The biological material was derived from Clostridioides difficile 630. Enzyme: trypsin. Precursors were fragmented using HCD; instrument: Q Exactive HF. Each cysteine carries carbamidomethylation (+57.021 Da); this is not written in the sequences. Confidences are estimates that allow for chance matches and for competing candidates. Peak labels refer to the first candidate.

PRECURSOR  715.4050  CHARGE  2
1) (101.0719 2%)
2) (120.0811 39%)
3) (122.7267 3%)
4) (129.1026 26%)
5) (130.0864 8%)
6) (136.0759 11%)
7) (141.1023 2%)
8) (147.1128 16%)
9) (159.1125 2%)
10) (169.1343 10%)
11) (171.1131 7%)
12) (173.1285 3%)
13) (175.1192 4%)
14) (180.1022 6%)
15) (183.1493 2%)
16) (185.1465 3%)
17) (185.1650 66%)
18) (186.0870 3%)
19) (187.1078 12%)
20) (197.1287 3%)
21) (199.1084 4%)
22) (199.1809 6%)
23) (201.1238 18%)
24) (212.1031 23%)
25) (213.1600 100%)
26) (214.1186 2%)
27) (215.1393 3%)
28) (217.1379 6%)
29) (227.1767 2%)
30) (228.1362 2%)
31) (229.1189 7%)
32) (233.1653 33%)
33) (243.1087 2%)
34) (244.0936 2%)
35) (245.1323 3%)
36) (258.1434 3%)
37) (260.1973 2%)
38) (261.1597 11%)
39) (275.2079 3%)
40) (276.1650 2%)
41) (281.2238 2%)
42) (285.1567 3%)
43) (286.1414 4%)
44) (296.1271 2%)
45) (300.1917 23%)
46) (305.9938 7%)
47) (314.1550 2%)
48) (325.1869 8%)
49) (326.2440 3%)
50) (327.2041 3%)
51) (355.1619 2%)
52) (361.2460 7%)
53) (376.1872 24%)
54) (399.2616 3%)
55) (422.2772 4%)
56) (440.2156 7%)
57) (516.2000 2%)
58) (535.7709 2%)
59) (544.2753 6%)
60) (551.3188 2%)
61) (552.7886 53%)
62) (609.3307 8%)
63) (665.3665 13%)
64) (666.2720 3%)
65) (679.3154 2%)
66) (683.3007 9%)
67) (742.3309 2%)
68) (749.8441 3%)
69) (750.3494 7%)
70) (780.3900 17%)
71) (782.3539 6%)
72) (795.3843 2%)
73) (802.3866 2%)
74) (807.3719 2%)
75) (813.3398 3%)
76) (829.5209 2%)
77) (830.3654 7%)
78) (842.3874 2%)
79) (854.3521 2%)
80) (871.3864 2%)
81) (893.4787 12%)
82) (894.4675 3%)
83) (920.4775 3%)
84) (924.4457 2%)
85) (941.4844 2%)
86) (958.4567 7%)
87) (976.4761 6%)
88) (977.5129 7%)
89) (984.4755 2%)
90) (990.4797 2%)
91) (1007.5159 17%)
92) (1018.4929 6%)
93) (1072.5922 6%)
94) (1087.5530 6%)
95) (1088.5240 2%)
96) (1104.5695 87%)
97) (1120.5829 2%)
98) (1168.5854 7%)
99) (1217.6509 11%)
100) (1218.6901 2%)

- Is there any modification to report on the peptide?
  No reportable modification.

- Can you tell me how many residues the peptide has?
  12 residues.

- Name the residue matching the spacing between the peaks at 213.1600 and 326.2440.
  It works out to 113.0840, which fits leucine or isoleucine (L/I) (residue mass 113.0841).

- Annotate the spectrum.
  147.1128 (y1 +K), 275.2079 (y2 +K), 422.2772 (y3 +F), 551.3188 (y4 +E), 665.3665 (y5 +N), 780.3900 (y6 +D), 893.4787 (y7 +I), 1007.5159 (y8 +N), 1104.5695 (y9 +P), 552.7886 (y9 2+), 1217.6509 (y10 +I), 609.3307 (y10 2+), 213.1600 (b2 +LV), 326.2440 (b3 +I), 129.1026 (y1-H2O), 130.0864 (y1-NH3), 1087.5530 (y9-NH3), 544.2753 (y9-NH3 2+), 185.1650 (a2), 201.1238 (ID-CO internal), 212.1031 (PN internal), 228.1362 (NI internal), 229.1189 (ID internal), 244.0936 (NE internal), 325.1869 (IPN internal), 440.2156 (PNID internal), 683.3007 (PNIDNE internal), 120.0811 (imm. F)

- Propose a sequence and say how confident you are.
    LVIPNIDNEFKK (prob. 0.99)

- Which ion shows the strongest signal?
  The peak at m/z 213.1600 is assigned to b2, which represents the first 2 residues (LV), charge 1+.

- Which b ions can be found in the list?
  b2 and b3.

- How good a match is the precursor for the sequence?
  The calculated m/z comes out at 715.4061, for an error of -1.6 ppm.